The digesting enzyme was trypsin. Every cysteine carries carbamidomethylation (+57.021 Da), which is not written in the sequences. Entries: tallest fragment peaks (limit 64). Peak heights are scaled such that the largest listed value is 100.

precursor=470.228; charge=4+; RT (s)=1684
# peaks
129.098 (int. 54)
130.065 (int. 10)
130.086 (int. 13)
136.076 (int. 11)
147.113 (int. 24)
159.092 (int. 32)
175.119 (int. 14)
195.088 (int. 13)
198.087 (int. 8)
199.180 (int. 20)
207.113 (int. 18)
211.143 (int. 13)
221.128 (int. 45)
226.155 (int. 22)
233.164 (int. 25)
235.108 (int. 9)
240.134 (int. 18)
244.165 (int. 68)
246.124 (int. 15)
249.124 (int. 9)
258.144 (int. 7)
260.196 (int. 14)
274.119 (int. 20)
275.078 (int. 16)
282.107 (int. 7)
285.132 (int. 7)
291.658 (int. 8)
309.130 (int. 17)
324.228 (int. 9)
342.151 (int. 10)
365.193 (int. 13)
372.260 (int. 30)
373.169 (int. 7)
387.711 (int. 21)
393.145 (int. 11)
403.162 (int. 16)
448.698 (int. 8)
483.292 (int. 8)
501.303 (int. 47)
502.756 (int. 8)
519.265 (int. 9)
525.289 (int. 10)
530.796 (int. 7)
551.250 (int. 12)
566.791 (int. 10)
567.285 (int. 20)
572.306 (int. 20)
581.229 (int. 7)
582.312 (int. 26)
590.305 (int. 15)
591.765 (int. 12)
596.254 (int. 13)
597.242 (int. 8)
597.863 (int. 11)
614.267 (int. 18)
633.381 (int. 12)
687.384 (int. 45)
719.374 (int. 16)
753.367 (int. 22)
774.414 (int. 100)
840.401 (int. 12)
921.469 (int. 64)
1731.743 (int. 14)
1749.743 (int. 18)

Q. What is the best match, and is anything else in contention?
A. NGHFGTNQTFSWEKPK
How sure: very high
Other possibilities: none

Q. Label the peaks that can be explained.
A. [(130.086, "y1-NH3"), (147.113, "y1"), (159.092, "W immonium"), (195.088, "int(GH)"), (207.113, "int(FS-CO)"), (221.128, "int(TF-CO)"), (226.155, "y2-H2O"), (235.108, "int(FS)"), (240.134, "int(EK-H2O)"), (244.165, "y2"), (246.124, "int(SW-CO)"), (249.124, "int(TF)"), (258.144, "int(EK)"), (274.119, "int(SW)"), (285.132, "int(HF)"), (309.130, "b3"), (372.260, "y3"), (387.711, "y6++"), (403.162, "int(SWE)"), (483.292, "y4-H2O"), (501.303, "y4"), (566.791, "y9-H2O++"), (567.285, "y9-NH3++"), (597.242, "b6-NH3"), (614.267, "b6"), (687.384, "y5"), (774.414, "y6")]
Likely co-fragmented peptide: VSYATWGR (2+), giving y1 175.119, y4 519.265, y5 590.305, y6 753.367, y7 840.401